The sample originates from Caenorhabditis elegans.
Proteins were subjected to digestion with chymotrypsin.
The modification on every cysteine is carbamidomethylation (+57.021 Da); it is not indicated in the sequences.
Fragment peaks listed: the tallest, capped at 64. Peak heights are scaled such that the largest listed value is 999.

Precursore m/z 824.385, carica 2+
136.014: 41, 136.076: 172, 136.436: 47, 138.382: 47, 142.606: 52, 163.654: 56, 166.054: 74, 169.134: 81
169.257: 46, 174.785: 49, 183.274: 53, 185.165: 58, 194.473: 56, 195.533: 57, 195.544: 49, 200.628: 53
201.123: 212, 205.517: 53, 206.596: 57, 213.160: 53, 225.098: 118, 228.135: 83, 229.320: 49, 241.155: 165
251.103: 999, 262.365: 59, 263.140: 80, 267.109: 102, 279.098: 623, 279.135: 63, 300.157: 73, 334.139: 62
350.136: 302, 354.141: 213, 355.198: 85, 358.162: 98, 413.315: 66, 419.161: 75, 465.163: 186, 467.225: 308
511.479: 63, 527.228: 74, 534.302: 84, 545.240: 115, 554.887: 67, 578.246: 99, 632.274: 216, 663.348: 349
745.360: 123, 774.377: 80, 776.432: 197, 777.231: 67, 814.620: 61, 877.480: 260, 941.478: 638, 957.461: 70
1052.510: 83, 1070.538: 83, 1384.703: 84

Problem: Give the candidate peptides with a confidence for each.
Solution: DYADLEPVISHEIM[Oxidation]
ID confidence: 99%

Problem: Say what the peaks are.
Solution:
| m/z | ion |
|---|---|
| 136.076 | imm Y |
| 166.054 | y1 |
| 185.165 | int. VI-CO |
| 201.123 | int. IS |
| 213.160 | int. VI |
| 225.098 | int. SH |
| 251.103 | a2 |
| 267.109 | int. HE |
| 279.098 | b2 |
| 279.135 | y2 |
| 300.157 | int. ADL |
| 350.136 | b3 |
| 354.141 | int. SHE |
| 358.162 | int. DLE |
| 465.163 | b4 |
| 467.225 | int. ISHE |
| 527.228 | y4-H2O |
| 534.302 | int. PVISH |
| 545.240 | y4 |
| 578.246 | b5 |
| 632.274 | y5 |
| 663.348 | int. PVISHE |
| 745.360 | y6 |
| 877.480 | y8-CH4SO |
| 941.478 | y8 |
| 1052.510 | y9-H2O |